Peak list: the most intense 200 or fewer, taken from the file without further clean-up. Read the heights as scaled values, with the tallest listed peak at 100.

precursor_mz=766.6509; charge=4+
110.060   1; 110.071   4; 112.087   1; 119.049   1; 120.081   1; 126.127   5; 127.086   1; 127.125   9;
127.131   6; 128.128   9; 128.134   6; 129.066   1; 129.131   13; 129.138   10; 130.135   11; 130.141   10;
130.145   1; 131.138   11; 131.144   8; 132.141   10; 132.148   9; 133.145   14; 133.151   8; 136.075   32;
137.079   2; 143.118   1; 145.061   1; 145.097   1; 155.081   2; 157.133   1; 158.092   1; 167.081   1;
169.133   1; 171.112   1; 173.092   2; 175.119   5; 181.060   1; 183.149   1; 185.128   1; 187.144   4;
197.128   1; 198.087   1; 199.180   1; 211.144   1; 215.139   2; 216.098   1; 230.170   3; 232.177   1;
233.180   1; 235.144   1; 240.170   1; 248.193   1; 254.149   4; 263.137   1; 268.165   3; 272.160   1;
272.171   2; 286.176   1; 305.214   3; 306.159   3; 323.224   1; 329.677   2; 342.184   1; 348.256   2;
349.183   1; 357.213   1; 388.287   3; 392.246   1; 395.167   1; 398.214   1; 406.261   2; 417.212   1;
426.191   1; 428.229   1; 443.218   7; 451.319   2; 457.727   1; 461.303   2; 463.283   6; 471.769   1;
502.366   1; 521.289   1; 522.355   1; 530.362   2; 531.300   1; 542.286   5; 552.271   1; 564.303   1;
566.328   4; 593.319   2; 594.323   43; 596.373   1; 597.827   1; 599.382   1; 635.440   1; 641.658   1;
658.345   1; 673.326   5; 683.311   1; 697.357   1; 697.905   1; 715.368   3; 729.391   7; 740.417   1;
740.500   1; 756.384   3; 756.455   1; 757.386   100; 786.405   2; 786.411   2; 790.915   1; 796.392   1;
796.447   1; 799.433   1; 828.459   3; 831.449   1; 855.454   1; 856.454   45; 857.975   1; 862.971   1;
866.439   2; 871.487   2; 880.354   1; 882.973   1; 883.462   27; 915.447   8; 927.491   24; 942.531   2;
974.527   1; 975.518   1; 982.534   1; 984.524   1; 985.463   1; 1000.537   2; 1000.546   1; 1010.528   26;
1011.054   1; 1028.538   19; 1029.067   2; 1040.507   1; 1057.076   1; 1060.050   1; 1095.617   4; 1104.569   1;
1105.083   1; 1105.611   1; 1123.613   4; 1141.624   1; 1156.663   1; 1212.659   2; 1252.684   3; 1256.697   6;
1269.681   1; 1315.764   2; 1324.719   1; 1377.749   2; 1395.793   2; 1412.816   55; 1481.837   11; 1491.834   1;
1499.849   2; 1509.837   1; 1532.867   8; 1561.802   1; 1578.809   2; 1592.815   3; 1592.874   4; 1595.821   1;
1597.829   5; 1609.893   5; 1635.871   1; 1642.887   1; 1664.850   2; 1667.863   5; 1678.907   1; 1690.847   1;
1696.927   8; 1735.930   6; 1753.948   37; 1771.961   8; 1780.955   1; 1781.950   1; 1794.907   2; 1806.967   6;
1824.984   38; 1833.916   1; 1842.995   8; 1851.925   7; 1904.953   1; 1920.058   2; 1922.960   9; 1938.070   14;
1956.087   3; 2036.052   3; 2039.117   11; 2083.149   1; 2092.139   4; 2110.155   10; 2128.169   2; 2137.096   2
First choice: (tmtpro)-TGMYVATLAGSQS(ph)PK(tmtpro)PLMVHMR (0.85); (tmtpro)-TGMYVATLAGS(ph)QSPK(tmtpro)PLMVHMR (0.15)
Too few site-determining ions to place the modification firmly.
Modifications: a TMTpro tag on the N-terminus, phosphorylation on S13 and a TMTpro tag on K15
Formula: C119[13C]14H222N31[15N]4O38PS3
Monoisotopic mass: 3062.5766 Da
Bonds covered: 19 of 21
From protein: Sodium-dependent proline transporter (Slc6a7, P28573)
Location: 588-609
Neutral mass: 3062.574 Da
Fragment ions (first sequence):
175.119  y1
306.159  y2
443.218  y3
542.286  y4
673.326  y5
786.411  y6
883.462  y7
1315.764  y8
1412.816  y9
1794.907  y12
1851.925  y13
1922.960  y14
641.658  y14+++
2036.052  y15
2137.096  y16
1104.569  y17++
406.261  b1
463.283  b2
594.323  b3
757.386  b4
856.454  b5
927.491  b6
1028.538  b7
1141.624  b8
1212.659  b9
1269.681  b10
158.092  y1-NH3
426.191  y3-NH3
263.137  y4-NH3++
866.439  y7-NH3
1395.793  y9-NH3
1481.837  y10-H3PO4
1561.802  y10-H2O
1609.893  y11-H3PO4
1690.847  y11-NH3
1696.927  y12-H3PO4
1753.948  y13-H3PO4
1833.916  y13-H2O
1824.984  y14-H3PO4
1904.953  y14-H2O
1938.070  y15-H3PO4
2039.117  y16-H3PO4
1060.050  y16-H2O++
2110.155  y17-H3PO4
1010.528  b7-H2O
1123.613  b8-H2O
2083.149  b15-H3PO4
566.328  a3
729.391  a4
828.459  a5
1000.546  a7
129.066  AG internal
143.118  VA-CO internal
145.061  GS internal
145.097  AT-CO internal
155.081  AT-H2O internal
157.133  LA-CO internal
171.112  VA internal
173.092  AT internal
183.149  PL-CO internal
185.128  LA internal
187.144  TL-CO internal
197.128  TL-H2O internal
198.087  SQ-H2O internal
211.144  PL internal
215.139  TL internal
216.098  SQ internal
254.149  VAT-H2O internal
268.165  ATL-H2O internal
272.160  VAT internal
286.176  ATL internal
342.184  PLM internal
357.213  ATLA internal
502.366  PK(tmtpro)-CO internal
530.362  PK(tmtpro) internal
697.357  S(ph)PK(tmtpro) internal
740.500  PK(tmtpro)PL internal
110.071  imm(H)
112.087  imm(R-NH3)
136.075  imm(Y)
305.214  cleaved tag
126.127  reporter
127.125  reporter
127.131  reporter
128.128  reporter
128.134  reporter
129.131  reporter
129.138  reporter
130.135  reporter
130.141  reporter
130.145  reporter
131.138  reporter
131.144  reporter
132.141  reporter
132.148  reporter
133.145  reporter
133.151  reporter
137.079  imm(Y) isotope

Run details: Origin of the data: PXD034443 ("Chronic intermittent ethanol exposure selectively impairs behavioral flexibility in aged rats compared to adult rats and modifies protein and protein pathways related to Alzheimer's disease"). In terms of species, the sample is from Rattus norvegicus. Enzymatic digestion was performed using trypsin. Instrument for these spectra: Q Exactive HF.